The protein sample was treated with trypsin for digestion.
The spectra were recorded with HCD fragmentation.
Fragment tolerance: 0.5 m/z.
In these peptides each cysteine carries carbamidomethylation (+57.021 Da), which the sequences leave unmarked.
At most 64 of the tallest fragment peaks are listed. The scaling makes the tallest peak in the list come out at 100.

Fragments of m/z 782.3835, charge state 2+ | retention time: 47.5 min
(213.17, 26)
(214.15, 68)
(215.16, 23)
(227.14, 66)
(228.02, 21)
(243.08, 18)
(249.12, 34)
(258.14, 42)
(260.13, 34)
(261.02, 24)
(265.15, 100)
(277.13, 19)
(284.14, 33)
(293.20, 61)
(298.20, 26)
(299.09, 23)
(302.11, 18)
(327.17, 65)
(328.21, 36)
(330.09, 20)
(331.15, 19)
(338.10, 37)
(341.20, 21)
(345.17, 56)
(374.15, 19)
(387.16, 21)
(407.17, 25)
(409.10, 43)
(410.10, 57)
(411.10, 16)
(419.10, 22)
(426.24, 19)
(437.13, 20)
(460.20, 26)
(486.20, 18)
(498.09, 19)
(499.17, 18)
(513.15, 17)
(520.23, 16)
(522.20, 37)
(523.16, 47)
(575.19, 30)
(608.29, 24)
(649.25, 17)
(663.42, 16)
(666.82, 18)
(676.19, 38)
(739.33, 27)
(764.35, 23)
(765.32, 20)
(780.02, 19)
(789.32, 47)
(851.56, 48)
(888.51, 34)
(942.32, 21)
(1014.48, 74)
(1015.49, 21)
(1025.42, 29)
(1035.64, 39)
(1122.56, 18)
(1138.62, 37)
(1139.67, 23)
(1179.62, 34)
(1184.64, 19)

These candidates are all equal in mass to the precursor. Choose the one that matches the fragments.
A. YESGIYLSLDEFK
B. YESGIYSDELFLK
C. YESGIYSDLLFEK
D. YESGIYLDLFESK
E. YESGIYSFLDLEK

B (YESGIYSDELFLK).

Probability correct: 99%
Fragment ions:
260.13	y2
265.15	a2
293.20	b2
407.17	y3
419.10	b4-H2O
426.24	y7^2
437.13	b4
520.23	y4
649.25	y5
764.35	y6
851.56	y7
1014.48	y8
1015.49	y8 13C
1184.64	y10